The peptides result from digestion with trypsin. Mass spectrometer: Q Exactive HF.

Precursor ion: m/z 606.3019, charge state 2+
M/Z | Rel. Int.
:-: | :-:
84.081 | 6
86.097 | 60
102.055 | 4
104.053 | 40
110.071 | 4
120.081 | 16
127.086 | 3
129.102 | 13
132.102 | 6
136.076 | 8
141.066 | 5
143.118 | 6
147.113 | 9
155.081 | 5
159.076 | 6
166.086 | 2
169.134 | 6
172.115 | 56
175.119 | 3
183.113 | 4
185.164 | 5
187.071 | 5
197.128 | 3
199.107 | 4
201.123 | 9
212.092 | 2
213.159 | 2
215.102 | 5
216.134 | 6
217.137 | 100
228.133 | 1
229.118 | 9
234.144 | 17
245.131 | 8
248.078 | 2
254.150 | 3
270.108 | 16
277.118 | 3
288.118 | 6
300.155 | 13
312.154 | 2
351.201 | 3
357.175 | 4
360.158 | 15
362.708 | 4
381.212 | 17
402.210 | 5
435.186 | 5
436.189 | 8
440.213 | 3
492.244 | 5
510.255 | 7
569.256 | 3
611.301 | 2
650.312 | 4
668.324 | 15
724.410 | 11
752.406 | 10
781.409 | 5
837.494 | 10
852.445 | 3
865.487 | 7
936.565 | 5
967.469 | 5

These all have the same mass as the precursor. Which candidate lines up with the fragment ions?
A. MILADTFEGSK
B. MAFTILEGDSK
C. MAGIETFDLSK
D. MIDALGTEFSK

D.

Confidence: very strong
Peak annotations: 84.08 is immonium K-17 | 86.10 is immonium L/I | 102.06 is immonium E | 104.05 is immonium M | 120.08 is immonium F | 129.10 is y1-18 | 141.07 is internal-GT-18 | 147.11 is y1 | 159.08 is internal-GT | 187.07 is internal-DA | 201.12 is internal-ID-28 | 216.13 is y2-18 | 217.14 is a2 | 229.12 is internal-ID | 234.14 is y2 | 245.13 is b2 | 270.11 is internal-GTE-18 | 277.12 is internal-EF | 288.12 is internal-GTE | 300.16 is internal-IDA | 357.18 is internal-DALG | 360.16 is b3 | 381.21 is y3 | 435.19 is internal-GTEF | 492.24 is y4-18 | 510.26 is y4 | 611.30 is y5 | 650.31 is y6-18 | 668.32 is y6 | 781.41 is y7 | 852.45 is y8 | 967.47 is y9